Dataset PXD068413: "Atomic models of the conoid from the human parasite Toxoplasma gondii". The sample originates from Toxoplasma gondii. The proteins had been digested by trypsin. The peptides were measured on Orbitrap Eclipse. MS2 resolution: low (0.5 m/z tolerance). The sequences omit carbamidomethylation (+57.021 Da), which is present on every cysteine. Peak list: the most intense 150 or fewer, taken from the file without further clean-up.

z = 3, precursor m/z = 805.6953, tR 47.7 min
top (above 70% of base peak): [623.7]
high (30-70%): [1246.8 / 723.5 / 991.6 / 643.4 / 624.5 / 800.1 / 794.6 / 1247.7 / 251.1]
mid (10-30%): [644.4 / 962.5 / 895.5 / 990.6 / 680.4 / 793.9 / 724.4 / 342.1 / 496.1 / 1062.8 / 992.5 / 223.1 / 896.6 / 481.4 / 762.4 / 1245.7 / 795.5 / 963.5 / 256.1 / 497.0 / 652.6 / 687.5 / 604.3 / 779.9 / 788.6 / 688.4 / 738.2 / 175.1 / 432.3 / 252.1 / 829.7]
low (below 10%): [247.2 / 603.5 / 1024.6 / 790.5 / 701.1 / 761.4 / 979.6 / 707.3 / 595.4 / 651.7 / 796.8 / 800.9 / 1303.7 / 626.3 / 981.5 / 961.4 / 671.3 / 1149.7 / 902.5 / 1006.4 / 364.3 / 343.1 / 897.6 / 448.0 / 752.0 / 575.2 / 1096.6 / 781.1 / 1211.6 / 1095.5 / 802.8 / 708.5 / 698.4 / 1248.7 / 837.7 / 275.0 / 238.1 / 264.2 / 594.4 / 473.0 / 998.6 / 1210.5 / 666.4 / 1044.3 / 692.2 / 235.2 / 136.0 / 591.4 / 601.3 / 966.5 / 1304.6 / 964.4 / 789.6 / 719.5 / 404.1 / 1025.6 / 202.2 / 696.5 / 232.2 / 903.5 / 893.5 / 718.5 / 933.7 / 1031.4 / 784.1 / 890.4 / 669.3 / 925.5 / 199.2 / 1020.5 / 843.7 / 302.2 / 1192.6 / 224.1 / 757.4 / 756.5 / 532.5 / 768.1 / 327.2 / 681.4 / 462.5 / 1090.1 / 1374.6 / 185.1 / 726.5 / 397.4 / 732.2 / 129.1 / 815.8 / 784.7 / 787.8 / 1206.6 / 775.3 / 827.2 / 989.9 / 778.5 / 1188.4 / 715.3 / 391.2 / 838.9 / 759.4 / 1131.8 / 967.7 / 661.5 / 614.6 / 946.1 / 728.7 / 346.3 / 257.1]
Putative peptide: QYEETRGDPEDAETAGAYLSGR
Chance of being right: 99%
Formula: C100H151N29O41
Calculated mass: 2414.0622 Da
Backbone bonds with an ion: 13 of 21
Protein match: Uncharacterized protein (TGME49_247050, S8EV82)
Position in protein: 1244-1265
Protein's organism: Toxoplasma gondii
Residues whose order the peaks leave open: Q1-Y2, E3-D8, P9-E10, L19-S20
Fragment ions: y1 = 175.1, y2 = 232.2, a2 = 264.2, y4 = 432.3, y5 = 595.4, b10(2+) = 603.5, y6 = 666.4, b12-H2O(2+) = 687.5, y7 = 723.5, y7 isotope = 724.4, b6-NH3 = 790.5, y8 = 794.6, y8 isotope = 795.5, prec-H2O(3+) = 800.1, y9 = 895.5, y9 isotope = 896.6, b8-H2O = 961.4, b8-NH3 = 962.5, b8-NH3 isotope = 963.5, b8 = 979.6, y10 = 1024.6, y10 isotope = 1025.6, y20(2+) = 1062.8, y11 = 1095.5, y12 = 1210.5